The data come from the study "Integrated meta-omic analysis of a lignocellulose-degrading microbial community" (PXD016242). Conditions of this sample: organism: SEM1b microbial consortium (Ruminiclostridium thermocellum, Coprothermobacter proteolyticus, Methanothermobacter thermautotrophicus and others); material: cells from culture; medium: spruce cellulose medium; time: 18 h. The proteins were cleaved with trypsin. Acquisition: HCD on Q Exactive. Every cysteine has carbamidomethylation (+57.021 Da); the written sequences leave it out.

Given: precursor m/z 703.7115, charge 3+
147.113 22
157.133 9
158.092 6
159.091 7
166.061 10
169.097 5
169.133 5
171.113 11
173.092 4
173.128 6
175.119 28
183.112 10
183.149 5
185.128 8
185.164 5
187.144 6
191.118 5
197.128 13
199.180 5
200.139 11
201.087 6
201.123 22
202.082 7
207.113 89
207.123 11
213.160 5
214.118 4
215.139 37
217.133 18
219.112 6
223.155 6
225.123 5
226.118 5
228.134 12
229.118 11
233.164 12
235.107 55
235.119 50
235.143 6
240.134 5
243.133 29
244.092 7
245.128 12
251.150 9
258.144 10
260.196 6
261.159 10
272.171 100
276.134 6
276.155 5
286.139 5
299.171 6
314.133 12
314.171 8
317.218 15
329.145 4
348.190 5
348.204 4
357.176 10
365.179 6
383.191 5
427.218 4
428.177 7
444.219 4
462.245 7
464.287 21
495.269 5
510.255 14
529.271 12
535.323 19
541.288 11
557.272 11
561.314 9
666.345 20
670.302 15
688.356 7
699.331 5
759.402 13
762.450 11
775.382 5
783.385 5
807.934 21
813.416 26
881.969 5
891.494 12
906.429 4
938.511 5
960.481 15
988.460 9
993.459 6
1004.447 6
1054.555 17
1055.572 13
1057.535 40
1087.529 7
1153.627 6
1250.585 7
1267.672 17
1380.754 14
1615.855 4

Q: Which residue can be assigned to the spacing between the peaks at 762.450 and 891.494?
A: The gap equals 129.044 and corresponds to glutamate (E), which has a residue mass of 129.043.

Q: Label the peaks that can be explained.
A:
* 147.113 = y1
* 207.113 = a2
* 235.107 = b2
* 260.196 = y2
* 276.134 = internal AFG
* 299.171 = internal NIA
* 317.218 = y3
* 348.190 = b3
* 348.204 = internal PHL
* 357.176 = internal ENI
* 462.245 = internal PHLN
* 464.287 = y4
* 495.269 = internal LFPH
* 535.323 = y5
* 561.314 = internal PHLNV
* 759.402 = y13^2+
* 762.450 = y7
* 807.934 = y14^2+
* 891.494 = y8
* 1054.555 = y9
* 1055.572 = b9
* 1153.627 = y10
* 1267.672 = y11
* 1380.754 = y12

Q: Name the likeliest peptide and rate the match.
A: YALFPHLNVYENIAFGLK
Assignment confidence: secure, 99%

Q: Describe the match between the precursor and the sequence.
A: From the calculated m/z, 703.7104, an error of +1.5 ppm follows.

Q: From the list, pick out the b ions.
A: b2, b3 and b9.

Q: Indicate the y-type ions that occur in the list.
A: y1, y2, y3, y4, y5, y7, y8, y9, y10, y11, y12, y13 and y14.

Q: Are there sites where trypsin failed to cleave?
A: Count: 0.